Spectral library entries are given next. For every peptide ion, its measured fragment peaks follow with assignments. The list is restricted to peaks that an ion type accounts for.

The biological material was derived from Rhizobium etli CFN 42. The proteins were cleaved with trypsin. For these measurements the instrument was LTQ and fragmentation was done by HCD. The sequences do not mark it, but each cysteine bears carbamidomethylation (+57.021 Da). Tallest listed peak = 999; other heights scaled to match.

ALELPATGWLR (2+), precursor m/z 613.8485
157.134 239 a2
159.092 32 immonium W
169.098 14 internal PA
175.119 49 y1
183.150 17 internal LP-CO
185.129 298 b2
211.145 13 internal LP
215.140 29 internal LE-CO
225.124 11 internal LE-H2O
243.134 48 internal LE
286.177 16 a3
314.172 335 b3
356.218 14 internal LEL
391.720 25 y7-H2O 2+
399.261 23 a4
400.725 143 y7 2+
411.226 12 internal ELPA
427.256 32 b4
457.268 29 y8 2+
531.305 35 y4
632.353 48 y5
703.389 54 y6
800.443 999 y7
913.527 124 y8
1042.570 132 y9
Confidence: high

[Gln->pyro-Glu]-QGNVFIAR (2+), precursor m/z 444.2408
120.081 81 immonium F
158.093 52 y1-NH3
169.061 102 b2
175.119 366 y1
229.130 96 y2-NH3
233.166 42 internal FI-CO
246.157 365 y2
261.160 23 internal FI
283.104 582 b3
342.214 23 y3-NH3
354.178 427 a4
359.241 505 y3
382.173 223 b4
489.282 31 y4-NH3
506.310 999 y4
605.379 70 y5
Confidence: high

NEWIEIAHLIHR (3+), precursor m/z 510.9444
110.072 204 immonium H
159.092 468 immonium W
175.119 448 y1
215.139 156 internal IE-CO
216.098 548 a2
226.083 254 b2-H2O
227.067 126 b2-NH3
243.135 207 internal IE
244.093 387 b2
272.176 378 internal WI-CO
300.172 139 internal WI
312.177 178 y2
338.207 234 y5 2+
373.726 200 y6 2+
425.263 304 y3
429.215 148 internal EWI
430.173 172 b3
430.267 250 y7 2+
485.784 318 y8-H2O 2+
494.789 698 y8 2+
538.347 371 y4
551.331 999 y9 2+
635.857 354 y10-NH3 2+
644.371 570 y10 2+
675.407 450 y5
746.443 553 y6
859.527 315 y7
988.570 581 y8
Confidence: high

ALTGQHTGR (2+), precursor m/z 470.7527
110.072 31 immonium H
157.134 133 a2
158.093 20 y1-NH3
175.120 52 y1
185.129 44 b2
226.622 16 y4-H2O 2+
232.141 93 y2
235.628 65 y4 2+
268.166 58 b3-H2O
290.652 25 y5-H2O 2+
291.143 25 y5-NH3 2+
299.657 14 y5 2+
315.178 16 y3-H2O
325.188 57 b4-H2O
328.168 61 y6 2+
333.189 189 y3
369.687 999 y7-H2O 2+
378.692 68 y7 2+
426.229 289 y8-H2O 2+
435.238 14 y8 2+
452.238 35 y4-H2O
461.748 991 precursor-H2O 2+
580.297 17 y5-H2O
581.280 23 y5-NH3
590.307 32 b6-H2O
598.307 118 y5
638.301 18 y6-NH3
655.329 267 y6
691.353 14 b7-H2O
738.366 87 y7-H2O
756.377 168 y7
851.451 32 y8-H2O
Confidence: high